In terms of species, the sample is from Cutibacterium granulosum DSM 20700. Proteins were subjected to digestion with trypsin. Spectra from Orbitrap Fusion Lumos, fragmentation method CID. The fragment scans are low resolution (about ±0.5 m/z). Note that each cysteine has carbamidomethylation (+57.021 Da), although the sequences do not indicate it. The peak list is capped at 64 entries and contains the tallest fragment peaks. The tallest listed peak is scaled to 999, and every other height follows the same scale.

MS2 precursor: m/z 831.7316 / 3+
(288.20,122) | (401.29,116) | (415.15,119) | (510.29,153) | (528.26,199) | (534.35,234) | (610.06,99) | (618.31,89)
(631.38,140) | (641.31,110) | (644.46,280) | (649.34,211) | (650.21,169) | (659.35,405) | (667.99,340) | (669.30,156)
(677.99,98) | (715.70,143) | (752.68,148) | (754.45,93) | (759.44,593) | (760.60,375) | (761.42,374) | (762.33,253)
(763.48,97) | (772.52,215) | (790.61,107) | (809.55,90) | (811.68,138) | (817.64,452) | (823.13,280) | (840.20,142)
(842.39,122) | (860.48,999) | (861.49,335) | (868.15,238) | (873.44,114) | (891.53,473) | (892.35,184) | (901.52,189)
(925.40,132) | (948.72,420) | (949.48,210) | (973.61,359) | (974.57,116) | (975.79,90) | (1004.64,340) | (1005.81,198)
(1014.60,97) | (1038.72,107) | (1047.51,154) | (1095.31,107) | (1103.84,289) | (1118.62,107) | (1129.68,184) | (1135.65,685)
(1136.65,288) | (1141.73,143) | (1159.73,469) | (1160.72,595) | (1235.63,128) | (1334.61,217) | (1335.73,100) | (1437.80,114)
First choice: SDQQHNYQAYVWLTDDQLIR
Reliability: 99%
Modifications: none | Molecular formula: C110H161N31O36 | Calculated monoisotopic mass: 2492.1721 Da | Precursor error: +0.4 ppm | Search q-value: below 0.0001 | Order taken from the database: S1-Y7, Q8-Y10, D16-Q17, I19-R20
Peak identities:
288.20	y2
401.29	y3
644.46	y5
759.44	y6
860.48	y7
973.61	y8
1159.73	y9
873.44	b7
1235.63	b10
618.31	b10^2
1334.61	b11
667.99	b11^2
817.64	b13^2
868.15	b14^2
925.40	b15^2
1103.84	b18^2
760.60	y6 isotope
861.49	y7 isotope
974.57	y8 isotope
1335.73	b11 isotope